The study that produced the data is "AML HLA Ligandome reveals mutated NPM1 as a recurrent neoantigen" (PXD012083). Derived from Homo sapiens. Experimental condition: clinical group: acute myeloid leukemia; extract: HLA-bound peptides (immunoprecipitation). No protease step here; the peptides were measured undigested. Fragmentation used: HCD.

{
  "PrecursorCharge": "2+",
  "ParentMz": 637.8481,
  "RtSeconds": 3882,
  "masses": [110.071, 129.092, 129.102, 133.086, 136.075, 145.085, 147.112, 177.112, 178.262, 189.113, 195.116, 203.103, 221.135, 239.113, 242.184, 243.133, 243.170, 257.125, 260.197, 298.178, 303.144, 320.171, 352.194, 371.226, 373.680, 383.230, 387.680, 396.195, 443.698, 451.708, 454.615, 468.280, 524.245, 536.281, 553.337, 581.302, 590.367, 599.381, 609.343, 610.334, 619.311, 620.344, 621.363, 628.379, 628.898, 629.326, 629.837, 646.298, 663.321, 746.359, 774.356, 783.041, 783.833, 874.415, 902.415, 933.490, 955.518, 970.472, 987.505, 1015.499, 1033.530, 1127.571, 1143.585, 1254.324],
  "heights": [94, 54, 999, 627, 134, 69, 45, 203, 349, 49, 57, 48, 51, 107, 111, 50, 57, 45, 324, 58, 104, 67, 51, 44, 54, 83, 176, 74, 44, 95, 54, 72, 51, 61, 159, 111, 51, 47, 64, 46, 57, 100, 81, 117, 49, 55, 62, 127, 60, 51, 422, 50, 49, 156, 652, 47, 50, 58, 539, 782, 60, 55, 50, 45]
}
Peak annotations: b7 = 1015.499, b6 = 902.415, a7 = 987.505, b5 = 774.356, y2 = 260.197, b5^2 = 387.680, a6 = 874.415, Y immonium = 136.075, b4 = 646.298, y2-H2O = 242.184, b2-NH3 = 303.144, b6^2 = 451.708, b2 = 320.171, y2-NH3 = 243.170, precursor-NH3^2 = 629.326, a5 = 746.359, y7 = 955.518, b8 = 1143.585
Shortlist:
- YRYYQQLKL | very high
Modifications: none
Elemental formula: C61H91N15O15
Theoretical neutral mass: 1273.6819 Da
Precursor mass error: -0.2 ppm
Matched intensity: 45%
Backbone bonds with an ion: 6 of 8
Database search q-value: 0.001
Source protein: Equilibrative nucleoside transporter 1 (SLC29A1, Q99808)
Protein's organism: Homo sapiens
Stretches of unproven order: Y1-R2